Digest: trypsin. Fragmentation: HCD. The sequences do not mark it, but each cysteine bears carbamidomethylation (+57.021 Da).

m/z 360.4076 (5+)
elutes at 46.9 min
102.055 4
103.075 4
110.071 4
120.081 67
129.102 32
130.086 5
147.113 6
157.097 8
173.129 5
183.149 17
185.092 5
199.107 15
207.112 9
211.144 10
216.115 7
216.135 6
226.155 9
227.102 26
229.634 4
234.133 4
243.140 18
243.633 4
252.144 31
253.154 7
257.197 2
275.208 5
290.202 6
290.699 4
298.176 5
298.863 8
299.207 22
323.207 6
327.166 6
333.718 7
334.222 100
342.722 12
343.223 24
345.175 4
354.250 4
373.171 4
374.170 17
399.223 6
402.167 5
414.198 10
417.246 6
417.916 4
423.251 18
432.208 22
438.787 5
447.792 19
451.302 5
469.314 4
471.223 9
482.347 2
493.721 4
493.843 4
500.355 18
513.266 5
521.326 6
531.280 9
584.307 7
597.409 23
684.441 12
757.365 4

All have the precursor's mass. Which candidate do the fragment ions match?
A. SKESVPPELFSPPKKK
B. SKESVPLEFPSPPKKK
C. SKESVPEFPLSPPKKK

C, peptide SKESVPEFPLSPPKKK.

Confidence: firm, 99%
Interpreted peaks: imm. F (120.081); y1-H2O+ (129.102); int PE (227.102); y5+ (597.409); b4+ (432.208); y5++ (299.207); y8++ (447.792); y11+++ (423.251); y4+ (500.355); int PEF (374.170); int PL-CO (183.149); b2-NH3+ (199.107); y6++ (342.722); y6+ (684.441); b4-H2O+ (414.198); int PL (211.144); int PK (226.155); int PEFP (471.223); b5+ (531.280); int SP-CO (157.097); y8+++ (298.863); y6-H2O++ (333.718); int PEFPL (584.307); y9++ (521.326); y1+ (147.113); b2+ (216.135); b3-H2O+ (327.166); int PPK (323.207); y2+ (275.208); int PPKK (451.302); y1-NH3+ (130.086); y8-H2O++ (438.787); int SP (185.092); b5-H2O+ (513.266); int PLS (298.176); b7+ (757.365); b3+ (345.175); int PKK (354.250); imm. E (102.055); y4-H2O+ (482.347); y2-H2O+ (257.197)